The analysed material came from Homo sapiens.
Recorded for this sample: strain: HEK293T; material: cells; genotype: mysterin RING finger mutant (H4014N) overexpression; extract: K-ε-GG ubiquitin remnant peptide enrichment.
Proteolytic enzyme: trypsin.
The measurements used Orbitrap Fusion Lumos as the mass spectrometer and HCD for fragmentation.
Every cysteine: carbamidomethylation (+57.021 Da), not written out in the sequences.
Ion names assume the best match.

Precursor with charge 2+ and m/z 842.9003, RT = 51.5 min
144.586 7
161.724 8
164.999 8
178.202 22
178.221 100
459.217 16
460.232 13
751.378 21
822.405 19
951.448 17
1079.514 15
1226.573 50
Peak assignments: [(822.405, "y7"), (951.448, "y8"), (1079.514, "y9"), (1226.573, "y10"), (459.217, "b3")]
Putative IDs:
1. SEK[GG]FQEAGELYNR | 90%
PTMs: a diglycine remnant of ubiquitin on K3 | Calculated monoisotopic mass: 1683.7853 Da | Mass error: +0.5 ppm | Intensity explained: 39% | Backbone bonds with an ion: 4 of 12 | Protein match: Protein RRP5 homolog (PDCD11, Q14690) | Taxon: Homo sapiens